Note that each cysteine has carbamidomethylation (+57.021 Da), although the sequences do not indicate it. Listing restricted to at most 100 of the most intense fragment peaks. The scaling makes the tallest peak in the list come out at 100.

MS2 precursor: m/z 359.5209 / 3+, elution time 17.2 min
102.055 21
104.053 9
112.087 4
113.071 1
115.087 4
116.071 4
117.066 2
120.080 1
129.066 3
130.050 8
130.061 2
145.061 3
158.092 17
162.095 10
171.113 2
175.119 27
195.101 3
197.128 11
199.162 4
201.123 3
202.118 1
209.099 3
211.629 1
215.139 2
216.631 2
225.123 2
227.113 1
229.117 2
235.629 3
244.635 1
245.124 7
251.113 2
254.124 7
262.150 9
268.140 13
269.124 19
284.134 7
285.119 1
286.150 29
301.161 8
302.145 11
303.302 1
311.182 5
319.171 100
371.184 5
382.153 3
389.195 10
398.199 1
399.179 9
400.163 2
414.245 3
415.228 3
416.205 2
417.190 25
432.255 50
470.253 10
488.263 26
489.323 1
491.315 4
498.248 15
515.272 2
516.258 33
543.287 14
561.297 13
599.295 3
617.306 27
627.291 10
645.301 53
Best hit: ERMVEIGSR [0.99]
Modifications: none
Molecular formula: C43H77N15O15S
Calculated mass: 1075.5444 Da
Mass error: -3.3 ppm
Intensity explained: 84%
Backbone bonds with an ion: 7 of 8
Protein: Nucleolar transcription factor 1 (UBTF, P17480)
Taxon: Homo sapiens
Assigned peaks:
mz,ion
102.06,a1
104.05,imm M
112.09,imm R-NH3
117.07,GS-CO internal
145.06,GS internal
158.09,y1-NH3
171.11,IG internal
175.12,y1
201.12,VE-CO internal
209.10,b3^2
216.63,y4^2
229.12,VE internal
245.12,y2-NH3
262.15,y2
268.14,b2-H2O
269.12,b2-NH3
286.15,b2
301.16,y3-H2O
302.15,y3-NH3
319.17,y3
371.18,b6-NH3^2
389.20,a3
399.18,b3-H2O
400.16,b3-NH3
414.25,y4-H2O
415.23,y4-NH3
417.19,b3
432.26,y4
488.26,a4
498.25,b4-H2O
516.26,b4
543.29,y5-H2O
561.30,y5
617.31,a5
627.29,b5-H2O
645.30,b5

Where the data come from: Taxon: Homo sapiens. Protein digestion was performed with trypsin. MS/MS fragmentation: HCD.